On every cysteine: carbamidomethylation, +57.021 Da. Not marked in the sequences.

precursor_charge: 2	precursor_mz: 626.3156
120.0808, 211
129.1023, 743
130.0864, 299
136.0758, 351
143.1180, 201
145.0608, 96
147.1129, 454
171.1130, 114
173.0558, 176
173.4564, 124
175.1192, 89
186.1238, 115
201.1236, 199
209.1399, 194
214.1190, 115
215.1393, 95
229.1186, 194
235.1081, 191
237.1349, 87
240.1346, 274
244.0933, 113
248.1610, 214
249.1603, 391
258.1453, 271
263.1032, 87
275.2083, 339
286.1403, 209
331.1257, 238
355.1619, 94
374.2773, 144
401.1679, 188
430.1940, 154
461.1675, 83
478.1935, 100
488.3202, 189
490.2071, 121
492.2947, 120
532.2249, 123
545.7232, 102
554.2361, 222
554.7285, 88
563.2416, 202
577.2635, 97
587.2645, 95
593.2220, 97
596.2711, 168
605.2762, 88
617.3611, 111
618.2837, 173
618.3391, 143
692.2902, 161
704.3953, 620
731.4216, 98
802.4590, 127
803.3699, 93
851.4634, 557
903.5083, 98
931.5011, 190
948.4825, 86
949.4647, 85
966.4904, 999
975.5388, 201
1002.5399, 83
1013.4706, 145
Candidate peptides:
1. N[+0.9840]GIDFSENVKK | 98%
Monoisotopic mass: 1250.6143 Da
Precursor error: +1.9 ppm
Matched intensity: 50%
Bonds covered: 9 of 10
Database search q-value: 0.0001
Neutral mass: 1250.617 Da
Assigned peaks:
120.08,Imm-F
129.10,y1-H2O
130.09,y1-NH3
145.06,a2
147.11,y1
173.06,b2
258.15,a3
275.21,y2
286.14,b3
331.13,internal SEN
374.28,y3
401.17,b4
430.19,internal SENV
478.19,internal FSEN
488.32,y4
617.36,y5
704.40,y6
851.46,y7
948.48,y8-H2O
949.46,y8-NH3
966.49,y8

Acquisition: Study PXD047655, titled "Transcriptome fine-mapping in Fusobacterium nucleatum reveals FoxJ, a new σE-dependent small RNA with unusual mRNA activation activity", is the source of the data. Species of origin: Fusobacterium nucleatum subsp. nucleatum ATCC 23726. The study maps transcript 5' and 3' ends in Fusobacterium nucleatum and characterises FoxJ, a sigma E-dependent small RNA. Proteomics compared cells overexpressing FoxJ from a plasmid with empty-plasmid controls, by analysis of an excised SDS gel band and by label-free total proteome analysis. Sample conditions: strain: ATCC 23726; material: cells; genome: NZ_CP028109.1. Protease: trypsin. Instrument and fragmentation method: Orbitrap Fusion, HCD.